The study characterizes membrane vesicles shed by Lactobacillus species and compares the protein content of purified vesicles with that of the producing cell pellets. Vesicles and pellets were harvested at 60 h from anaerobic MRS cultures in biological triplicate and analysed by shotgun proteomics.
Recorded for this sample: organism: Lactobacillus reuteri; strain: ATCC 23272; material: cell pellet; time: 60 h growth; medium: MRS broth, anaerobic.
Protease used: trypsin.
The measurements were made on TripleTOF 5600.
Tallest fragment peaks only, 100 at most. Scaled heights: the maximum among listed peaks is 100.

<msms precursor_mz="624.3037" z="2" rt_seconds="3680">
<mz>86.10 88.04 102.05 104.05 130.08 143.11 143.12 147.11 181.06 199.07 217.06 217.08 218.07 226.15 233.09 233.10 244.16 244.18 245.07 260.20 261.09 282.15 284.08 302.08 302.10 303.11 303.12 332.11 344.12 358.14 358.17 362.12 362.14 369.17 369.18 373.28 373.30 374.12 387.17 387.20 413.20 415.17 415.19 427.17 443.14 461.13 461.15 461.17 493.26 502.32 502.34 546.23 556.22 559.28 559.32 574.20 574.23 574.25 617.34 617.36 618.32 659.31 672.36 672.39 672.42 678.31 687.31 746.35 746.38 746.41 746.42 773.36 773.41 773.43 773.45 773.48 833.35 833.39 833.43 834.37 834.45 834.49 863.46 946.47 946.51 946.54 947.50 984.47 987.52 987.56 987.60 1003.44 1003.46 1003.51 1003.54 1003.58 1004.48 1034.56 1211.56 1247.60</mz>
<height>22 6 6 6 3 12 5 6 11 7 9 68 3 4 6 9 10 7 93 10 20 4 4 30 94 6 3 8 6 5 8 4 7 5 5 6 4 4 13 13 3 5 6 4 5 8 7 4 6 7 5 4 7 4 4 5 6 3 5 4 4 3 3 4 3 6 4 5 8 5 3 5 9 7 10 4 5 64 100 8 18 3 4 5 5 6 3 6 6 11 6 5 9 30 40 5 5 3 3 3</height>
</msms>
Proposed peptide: DEGISEDELLK [0.99]
Formula: C52H86N12O23
Monoisotopic mass: 1246.5929 Da
Precursor error: -0.0 ppm
Matched intensity: 50%
Bonds covered: 9 of 10
Source protein: L-lactate dehydrogenase (ldh, A5VJF6)
Peak identities: y7 833.43, b3 302.10, b2 245.07, a2 217.08, y9 1003.54, immonium L/I 86.10, y7 13C 834.45, y2 260.20, y6 746.38, SED internal 332.11, SEDE internal 461.15, y4 502.32, y1 147.11, b3 13C 303.11, a1 88.04, y3 373.28, immonium E 102.05, b4 415.19, y9-H2O++ 493.26, y8 946.51, y5 617.34, EDE internal 374.12, b3-H2O 284.08, y1-NH3 130.08, parent 1247.60
Likely also present: METITISEVPK [z=2] - b2 261.09, b3 362.14, y6 672.39, y7 773.43, b9 1004.48